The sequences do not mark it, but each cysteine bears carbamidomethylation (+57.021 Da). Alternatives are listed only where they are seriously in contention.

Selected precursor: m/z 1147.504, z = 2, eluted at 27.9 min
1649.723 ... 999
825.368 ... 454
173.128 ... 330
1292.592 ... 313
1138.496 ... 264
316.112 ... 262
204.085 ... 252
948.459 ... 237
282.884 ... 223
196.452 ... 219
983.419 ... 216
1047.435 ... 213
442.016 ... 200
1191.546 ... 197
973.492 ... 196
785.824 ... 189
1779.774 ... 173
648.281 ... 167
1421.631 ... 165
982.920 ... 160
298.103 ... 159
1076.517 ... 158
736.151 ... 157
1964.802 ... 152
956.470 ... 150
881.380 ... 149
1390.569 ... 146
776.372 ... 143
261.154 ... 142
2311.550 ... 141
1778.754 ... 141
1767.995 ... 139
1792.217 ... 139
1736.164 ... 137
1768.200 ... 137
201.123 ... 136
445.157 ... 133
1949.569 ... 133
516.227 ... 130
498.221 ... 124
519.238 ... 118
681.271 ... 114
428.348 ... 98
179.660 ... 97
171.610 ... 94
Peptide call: TVEGEEPMETDQTAKEEENK
P(correct): 99%
Lower-ranked matches: none
Mods: none
Elemental formula: C92H148N24O42S
Calculated mass: 2292.9904 Da
Bonds covered: 13 of 19
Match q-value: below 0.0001
Protein's organism: Sparus aurata
Observed mass: 2292.993 Da
Fragment assignments: 173.13 = a2, 201.12 = b2, 261.15 = y2, 298.10 = int(EGE-18), 316.11 = int(EGE), 445.16 = int(EGEE), 498.22 = b5-18, 516.23 = b5, 519.24 = y4, 648.28 = y5, 776.37 = y6, 825.37 = y14^2+, 881.38 = y15-17^2+, 948.46 = y8, 982.92 = y17^2+, 983.42 = y17^2+ M+1, 1047.44 = y18^2+, 1076.52 = y9, 1138.50 = precursor-18^2+, 1191.55 = y10, 1292.59 = y11, 1421.63 = y12, 1649.72 = y14, 1778.75 = y15

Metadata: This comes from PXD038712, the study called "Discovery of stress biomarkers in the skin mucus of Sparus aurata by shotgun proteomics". Taxon: Sparus aurata. Conditions of this sample: material: skin mucus; treatment: hypoxia. Digestion was done with trypsin. Instrument for these spectra: Q Exactive.